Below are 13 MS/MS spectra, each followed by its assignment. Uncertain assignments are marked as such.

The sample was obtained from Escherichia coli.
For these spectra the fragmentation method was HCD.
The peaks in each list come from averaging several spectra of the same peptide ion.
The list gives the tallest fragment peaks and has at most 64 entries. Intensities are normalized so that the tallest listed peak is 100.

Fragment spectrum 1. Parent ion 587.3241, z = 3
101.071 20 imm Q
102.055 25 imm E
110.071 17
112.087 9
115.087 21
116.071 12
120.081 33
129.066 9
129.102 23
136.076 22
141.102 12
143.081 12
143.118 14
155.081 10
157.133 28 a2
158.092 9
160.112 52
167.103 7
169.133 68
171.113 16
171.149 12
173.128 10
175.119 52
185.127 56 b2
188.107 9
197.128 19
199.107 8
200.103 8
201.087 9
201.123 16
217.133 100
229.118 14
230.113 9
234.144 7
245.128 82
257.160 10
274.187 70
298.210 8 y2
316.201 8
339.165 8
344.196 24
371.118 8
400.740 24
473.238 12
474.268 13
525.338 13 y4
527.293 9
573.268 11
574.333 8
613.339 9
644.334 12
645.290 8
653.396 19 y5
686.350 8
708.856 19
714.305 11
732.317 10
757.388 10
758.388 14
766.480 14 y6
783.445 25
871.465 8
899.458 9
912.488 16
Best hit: LAEPAPTGEQLQNILR(+10)
Assignment confidence: good, 90%
Other possibilities: nothing close
Modifications: a heavy SILAC label on R16
Molecular formula: C70[13C]6H128N18[15N]4O25
Share of listed intensity explained: 15%
Order taken from the database: L1-A2, E3-Q10, N13-I14, L15-R16

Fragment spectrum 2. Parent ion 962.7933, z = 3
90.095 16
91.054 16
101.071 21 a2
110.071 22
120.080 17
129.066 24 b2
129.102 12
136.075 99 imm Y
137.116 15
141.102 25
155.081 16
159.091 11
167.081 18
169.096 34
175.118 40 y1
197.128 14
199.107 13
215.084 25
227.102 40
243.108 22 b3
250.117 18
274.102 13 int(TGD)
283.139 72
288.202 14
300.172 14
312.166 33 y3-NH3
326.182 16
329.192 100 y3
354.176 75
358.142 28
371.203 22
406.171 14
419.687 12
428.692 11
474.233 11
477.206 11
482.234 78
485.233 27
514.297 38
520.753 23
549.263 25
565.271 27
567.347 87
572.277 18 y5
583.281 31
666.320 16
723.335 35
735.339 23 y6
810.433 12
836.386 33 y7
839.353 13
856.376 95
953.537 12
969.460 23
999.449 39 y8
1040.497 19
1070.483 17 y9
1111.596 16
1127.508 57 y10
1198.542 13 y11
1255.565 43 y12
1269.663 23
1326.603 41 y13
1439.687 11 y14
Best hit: AGNAQTTGDLAGA(me3)NYIAGAGAYTYNEPGR
Assignment confidence: firm, 99%
Other possibilities: nothing close
Modifications: trimethylation on A13
Molecular formula: C124H188N36O44
Share of listed intensity explained: 35%
Order taken from the database: A1-G2, A4-Y15, N25-E26, P27-G28

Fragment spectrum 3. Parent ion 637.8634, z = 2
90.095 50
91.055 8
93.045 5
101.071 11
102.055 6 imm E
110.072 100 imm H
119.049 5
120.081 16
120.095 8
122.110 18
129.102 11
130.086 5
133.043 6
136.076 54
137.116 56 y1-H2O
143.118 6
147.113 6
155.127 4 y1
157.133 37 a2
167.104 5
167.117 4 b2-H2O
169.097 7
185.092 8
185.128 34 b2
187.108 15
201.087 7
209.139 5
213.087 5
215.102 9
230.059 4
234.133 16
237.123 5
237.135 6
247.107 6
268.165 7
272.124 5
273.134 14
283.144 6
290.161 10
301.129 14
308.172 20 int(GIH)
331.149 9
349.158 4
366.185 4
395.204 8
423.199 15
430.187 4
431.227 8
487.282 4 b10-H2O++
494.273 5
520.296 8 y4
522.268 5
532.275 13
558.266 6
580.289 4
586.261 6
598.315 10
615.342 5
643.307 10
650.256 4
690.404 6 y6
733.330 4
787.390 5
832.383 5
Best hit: AIAESIGIHVEK(+8)
Assignment confidence: good, 90%
Other possibilities: nothing close
Modifications: a heavy SILAC label on K12
Molecular formula: C50[13C]6H95N13[15N]2O18
Share of listed intensity explained: 36%
Order taken from the database: A1-I2, A3-I6, G7-I8, H9-E11

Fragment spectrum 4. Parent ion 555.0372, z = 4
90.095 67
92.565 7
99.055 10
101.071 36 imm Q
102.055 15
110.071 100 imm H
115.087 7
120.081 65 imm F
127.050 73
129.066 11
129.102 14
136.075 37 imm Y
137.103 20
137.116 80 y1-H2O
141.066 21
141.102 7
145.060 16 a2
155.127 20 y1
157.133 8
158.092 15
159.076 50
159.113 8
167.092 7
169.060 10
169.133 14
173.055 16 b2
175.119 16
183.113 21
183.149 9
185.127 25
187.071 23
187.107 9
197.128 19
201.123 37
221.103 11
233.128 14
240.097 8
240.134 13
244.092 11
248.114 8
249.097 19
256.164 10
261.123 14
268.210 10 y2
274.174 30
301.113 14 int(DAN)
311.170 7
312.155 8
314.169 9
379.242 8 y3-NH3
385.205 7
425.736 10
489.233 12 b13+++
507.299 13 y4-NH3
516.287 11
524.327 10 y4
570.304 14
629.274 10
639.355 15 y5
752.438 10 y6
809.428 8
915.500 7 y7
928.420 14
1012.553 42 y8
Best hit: GDIDANAFQHK(+8)PYLDQQLK(+8)
Assignment confidence: good, 90%
Other possibilities: nothing close
Modifications: a heavy SILAC label on K11 and a heavy SILAC label on K19
Molecular formula: C86[13C]12H149N23[15N]4O31
Share of listed intensity explained: 40%
Order taken from the database: G1-D2, I3-K11

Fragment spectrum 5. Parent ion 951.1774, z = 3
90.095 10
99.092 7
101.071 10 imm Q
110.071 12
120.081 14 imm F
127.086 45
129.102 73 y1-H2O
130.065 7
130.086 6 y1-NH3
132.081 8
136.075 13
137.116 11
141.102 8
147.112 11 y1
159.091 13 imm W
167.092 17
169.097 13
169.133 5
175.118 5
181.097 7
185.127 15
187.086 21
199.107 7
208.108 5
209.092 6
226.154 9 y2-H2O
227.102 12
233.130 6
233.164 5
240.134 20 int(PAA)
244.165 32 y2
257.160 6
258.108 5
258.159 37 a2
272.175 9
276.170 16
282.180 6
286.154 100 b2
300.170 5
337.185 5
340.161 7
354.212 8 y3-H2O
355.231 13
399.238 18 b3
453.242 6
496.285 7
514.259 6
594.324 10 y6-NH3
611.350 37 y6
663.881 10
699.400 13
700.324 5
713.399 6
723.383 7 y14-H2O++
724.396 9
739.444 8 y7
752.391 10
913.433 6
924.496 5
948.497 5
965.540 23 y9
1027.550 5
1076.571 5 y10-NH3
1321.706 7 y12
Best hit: VWIFKGEILGGM(cam)AAVEQPEKPAAQPK
Assignment confidence: tentative, 50%
Other possibilities: VWIFK(cam)GEILGGMAAVEQPEKPAAQPK, speculative, 30%; VWIFKGE(cam)ILGGMAAVEQPEKPAAQPK, speculative, 10%
The fragments leave the site open.

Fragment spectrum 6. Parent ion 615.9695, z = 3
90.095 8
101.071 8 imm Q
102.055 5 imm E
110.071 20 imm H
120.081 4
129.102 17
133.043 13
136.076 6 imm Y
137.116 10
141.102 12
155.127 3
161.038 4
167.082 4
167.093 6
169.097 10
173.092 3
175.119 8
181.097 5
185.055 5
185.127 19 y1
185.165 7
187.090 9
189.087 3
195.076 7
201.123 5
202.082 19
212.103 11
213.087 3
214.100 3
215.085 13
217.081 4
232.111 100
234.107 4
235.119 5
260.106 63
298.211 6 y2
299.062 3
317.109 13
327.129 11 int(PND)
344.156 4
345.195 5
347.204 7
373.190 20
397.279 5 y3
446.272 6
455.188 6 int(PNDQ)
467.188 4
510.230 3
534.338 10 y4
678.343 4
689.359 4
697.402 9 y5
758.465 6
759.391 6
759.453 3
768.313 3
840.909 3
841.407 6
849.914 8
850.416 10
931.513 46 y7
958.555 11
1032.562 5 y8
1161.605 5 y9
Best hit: VPNDQMETPHYHVLR(+10)
Assignment confidence: firm, 99%
Other possibilities: nothing close
Modifications: a heavy SILAC label on R15
Molecular formula: C74[13C]6H122N20[15N]4O24S
Share of listed intensity explained: 24%
Order taken from the database: V1-M6, P9-H10

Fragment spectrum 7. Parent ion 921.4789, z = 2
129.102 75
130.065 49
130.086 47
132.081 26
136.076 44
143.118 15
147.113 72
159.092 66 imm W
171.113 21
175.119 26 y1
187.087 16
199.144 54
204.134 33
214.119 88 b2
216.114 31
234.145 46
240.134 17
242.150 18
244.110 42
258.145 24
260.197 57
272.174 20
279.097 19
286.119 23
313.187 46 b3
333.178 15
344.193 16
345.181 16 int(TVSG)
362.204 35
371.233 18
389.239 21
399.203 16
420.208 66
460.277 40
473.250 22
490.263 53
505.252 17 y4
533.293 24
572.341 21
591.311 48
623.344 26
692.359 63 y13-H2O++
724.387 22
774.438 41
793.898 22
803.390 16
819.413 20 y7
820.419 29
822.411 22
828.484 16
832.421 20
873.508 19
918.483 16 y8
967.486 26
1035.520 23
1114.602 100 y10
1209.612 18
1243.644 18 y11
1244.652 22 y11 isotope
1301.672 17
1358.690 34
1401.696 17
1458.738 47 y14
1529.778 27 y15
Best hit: VNVAGGTEPVVNTVSGWR
Assignment confidence: firm, 99%
Other possibilities: nothing close
Modifications: none
Molecular formula: C80H128N24O26
Share of listed intensity explained: 27%
Order taken from the database: V1-N2, G5-T7, P9-V10, N12-V14, S15-W17

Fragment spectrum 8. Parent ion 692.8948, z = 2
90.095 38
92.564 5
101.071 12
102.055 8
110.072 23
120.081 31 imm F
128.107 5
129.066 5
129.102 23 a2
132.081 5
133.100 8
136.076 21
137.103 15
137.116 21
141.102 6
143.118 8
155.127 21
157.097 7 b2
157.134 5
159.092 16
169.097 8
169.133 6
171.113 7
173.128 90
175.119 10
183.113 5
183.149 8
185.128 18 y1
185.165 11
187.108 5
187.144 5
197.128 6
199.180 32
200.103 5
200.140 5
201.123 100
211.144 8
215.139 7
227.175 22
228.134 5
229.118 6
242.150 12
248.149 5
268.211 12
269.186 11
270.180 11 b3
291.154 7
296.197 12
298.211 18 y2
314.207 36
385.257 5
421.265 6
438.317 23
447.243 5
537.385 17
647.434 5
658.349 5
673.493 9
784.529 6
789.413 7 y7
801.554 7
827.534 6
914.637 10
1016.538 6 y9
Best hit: GVLVNITAGFDLR(+10)
Assignment confidence: good, 90%
Other possibilities: nothing close
Modifications: a heavy SILAC label on R13
Molecular formula: C56[13C]6H103N13[15N]4O18
Share of listed intensity explained: 14%
Order taken from the database: G1-V2, N5-I6, T7-D11

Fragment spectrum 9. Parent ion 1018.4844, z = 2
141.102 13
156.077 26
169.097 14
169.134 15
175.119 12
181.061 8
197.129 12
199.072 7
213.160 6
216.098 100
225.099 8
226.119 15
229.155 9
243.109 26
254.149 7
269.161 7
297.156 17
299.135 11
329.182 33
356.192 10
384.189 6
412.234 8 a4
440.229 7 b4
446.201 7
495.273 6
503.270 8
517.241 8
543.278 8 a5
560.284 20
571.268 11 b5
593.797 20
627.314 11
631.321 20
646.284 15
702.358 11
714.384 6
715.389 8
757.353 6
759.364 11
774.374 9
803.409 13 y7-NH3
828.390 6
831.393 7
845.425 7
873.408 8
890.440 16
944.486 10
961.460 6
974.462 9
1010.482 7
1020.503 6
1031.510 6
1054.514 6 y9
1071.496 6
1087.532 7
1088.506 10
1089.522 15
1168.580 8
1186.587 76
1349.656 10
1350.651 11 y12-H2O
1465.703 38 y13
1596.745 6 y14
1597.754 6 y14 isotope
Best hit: WGPVMPANESFQMIEATK
Assignment confidence: tentative, 60%
Other possibilities: nothing close

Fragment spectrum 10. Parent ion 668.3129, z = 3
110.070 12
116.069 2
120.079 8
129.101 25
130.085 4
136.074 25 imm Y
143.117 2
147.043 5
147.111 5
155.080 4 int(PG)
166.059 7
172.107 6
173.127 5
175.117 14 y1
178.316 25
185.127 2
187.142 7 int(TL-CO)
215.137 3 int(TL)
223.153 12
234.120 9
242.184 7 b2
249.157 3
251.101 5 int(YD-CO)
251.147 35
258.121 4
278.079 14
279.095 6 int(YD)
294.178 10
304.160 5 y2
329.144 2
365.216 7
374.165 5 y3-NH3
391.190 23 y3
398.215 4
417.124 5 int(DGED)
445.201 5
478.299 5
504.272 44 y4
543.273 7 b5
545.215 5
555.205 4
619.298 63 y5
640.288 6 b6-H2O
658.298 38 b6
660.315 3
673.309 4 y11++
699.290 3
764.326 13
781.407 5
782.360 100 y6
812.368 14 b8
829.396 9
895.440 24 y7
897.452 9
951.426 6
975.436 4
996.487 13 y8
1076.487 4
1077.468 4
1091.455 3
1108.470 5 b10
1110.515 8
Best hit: LKDGEDPGY(diox)TLYDLSER
Assignment confidence: firm, 99%
Other possibilities: nothing close
Modifications: dioxidation on Y9
Molecular formula: C86H131N21O34
Share of listed intensity explained: 59%
Order taken from the database: L1-K2, D3-E5, P7-G8

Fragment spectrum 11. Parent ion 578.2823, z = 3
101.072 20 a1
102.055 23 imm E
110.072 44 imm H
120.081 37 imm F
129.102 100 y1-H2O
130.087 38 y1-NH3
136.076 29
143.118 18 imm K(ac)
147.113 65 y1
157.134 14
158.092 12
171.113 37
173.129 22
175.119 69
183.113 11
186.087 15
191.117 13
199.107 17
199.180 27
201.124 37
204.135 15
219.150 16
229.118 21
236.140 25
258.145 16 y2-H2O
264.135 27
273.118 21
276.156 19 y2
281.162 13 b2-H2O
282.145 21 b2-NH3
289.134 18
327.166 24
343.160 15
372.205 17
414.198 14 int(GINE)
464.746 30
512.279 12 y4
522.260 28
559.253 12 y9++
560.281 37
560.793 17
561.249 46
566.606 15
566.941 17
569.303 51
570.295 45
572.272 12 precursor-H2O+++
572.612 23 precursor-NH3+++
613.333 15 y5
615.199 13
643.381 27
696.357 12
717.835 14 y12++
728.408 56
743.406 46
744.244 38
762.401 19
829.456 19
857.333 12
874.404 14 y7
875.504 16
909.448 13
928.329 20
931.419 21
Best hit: QK(ac)FGINENM(ox)THVEK
Assignment confidence: tentative, 60%
Other possibilities: (ac)-QKFGINENM(ox)THVEK, tentative, 40%
The fragments leave the site open.

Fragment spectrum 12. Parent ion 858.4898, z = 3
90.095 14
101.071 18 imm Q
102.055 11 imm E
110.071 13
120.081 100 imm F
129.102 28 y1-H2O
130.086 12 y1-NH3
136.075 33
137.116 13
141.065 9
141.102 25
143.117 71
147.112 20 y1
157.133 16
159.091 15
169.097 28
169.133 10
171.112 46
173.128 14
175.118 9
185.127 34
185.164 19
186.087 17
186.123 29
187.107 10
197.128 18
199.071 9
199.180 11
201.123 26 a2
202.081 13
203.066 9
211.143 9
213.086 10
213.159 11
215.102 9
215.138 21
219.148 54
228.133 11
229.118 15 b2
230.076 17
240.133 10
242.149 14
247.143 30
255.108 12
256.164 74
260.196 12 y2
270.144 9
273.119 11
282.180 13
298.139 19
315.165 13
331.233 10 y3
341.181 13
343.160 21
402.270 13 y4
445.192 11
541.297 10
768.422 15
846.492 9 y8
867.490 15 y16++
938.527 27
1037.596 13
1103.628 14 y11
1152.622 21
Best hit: (cm)-GIANSILIKFNQIGSLTETLAAIK
Assignment confidence: good, 90%
Other possibilities: nothing close
Modifications: carboxymethylation on the N-terminus
Molecular formula: C116H197N29O36
Share of listed intensity explained: 24%
Order taken from the database: G1-I2, A3-I8, K9-I13, G14-L16, T17-L20

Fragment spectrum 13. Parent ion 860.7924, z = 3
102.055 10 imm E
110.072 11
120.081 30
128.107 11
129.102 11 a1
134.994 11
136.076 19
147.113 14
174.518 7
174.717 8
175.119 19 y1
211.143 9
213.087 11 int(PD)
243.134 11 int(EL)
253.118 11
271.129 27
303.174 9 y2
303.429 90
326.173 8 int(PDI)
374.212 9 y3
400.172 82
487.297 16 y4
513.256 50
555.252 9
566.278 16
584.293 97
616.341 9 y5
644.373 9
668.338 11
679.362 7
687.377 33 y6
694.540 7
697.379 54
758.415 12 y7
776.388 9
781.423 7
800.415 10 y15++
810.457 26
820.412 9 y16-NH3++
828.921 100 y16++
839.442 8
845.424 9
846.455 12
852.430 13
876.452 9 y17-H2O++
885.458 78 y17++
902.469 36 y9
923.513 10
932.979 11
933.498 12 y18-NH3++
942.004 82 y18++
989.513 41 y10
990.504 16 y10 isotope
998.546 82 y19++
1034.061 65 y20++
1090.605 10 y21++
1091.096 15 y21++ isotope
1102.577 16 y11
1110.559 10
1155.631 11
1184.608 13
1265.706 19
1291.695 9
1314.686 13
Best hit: (carb)-LDELALILGREPDISGSAAEIAQR
Assignment confidence: firm, 99%
Other possibilities: nothing close
Modifications: carbamylation on the N-terminus
Molecular formula: C110H186N32O39
Share of listed intensity explained: 49%
Order taken from the database: L1-E3, R10-D13, G16-S17